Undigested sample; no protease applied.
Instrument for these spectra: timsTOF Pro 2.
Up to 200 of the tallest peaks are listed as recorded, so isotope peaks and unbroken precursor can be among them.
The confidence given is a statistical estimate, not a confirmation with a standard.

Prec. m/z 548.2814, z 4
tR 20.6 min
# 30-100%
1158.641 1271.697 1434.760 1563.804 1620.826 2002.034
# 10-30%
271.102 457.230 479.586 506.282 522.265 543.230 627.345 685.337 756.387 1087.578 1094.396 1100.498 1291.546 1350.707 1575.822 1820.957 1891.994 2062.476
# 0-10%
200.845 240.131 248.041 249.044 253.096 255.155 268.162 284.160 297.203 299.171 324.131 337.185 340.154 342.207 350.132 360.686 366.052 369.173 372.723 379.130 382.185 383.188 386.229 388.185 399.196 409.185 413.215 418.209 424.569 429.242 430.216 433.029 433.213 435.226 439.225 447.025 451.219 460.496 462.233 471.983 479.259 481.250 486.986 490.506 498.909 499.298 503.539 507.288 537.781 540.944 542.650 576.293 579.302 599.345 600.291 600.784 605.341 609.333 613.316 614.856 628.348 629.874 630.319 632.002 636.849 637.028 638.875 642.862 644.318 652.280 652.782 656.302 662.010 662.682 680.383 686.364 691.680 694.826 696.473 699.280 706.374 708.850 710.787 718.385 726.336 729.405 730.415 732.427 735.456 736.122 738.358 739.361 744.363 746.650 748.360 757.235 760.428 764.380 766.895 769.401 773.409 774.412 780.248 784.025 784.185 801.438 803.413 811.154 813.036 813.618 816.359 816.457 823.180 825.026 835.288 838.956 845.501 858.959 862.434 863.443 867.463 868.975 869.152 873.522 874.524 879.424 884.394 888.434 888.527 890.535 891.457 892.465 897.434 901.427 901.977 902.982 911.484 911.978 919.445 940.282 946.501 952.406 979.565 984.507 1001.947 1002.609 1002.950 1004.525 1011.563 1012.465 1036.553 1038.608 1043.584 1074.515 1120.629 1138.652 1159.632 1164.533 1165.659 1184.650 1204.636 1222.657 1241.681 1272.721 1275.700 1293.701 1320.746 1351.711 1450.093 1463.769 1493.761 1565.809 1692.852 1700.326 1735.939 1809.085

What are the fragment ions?
y13 = 1620.83 | y10 = 1271.70 | y11 = 1434.76 | y17-H2O = 2002.03 | y12 = 1563.80 | y9 = 1158.64 | y16 = 1891.99 | y2 = 271.10 | b7 = 627.35 | y8++ = 506.28 | b8 = 756.39 | b5 = 457.23 | y15 = 1820.96 | b9 = 919.45 | y10+++ = 424.57 | y15-H2O++ = 901.98 | b3 = 299.17 | y5 = 613.32 | y9 13C = 1159.63 | a7 = 599.35 | b8-H2O = 738.36 | b8-H2O 13C = 739.36 | y13+++ = 540.94 | b5-H2O = 439.23 | y14-NH3++ = 858.96 | a9 = 891.46 | int GEY = 350.13 | a5 = 429.24 | b7 13C = 628.35 | b18+++ = 686.36 | b9-H2O = 901.43 | y3 = 399.20 | b7-H2O = 609.33 | y12-H2O++ = 773.41 | y14++ = 867.46 | y2-H2O = 253.10 | y8 = 1011.56 | int FER = 433.21 | y16++ = 946.50 | y10 13C = 1272.72 | a9 13C = 892.47

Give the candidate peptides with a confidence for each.
VAQASLGEYLFERLTLKHD [0.90]

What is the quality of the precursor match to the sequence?
Since the calculated m/z is 548.2943, the error works out to -23.5 ppm.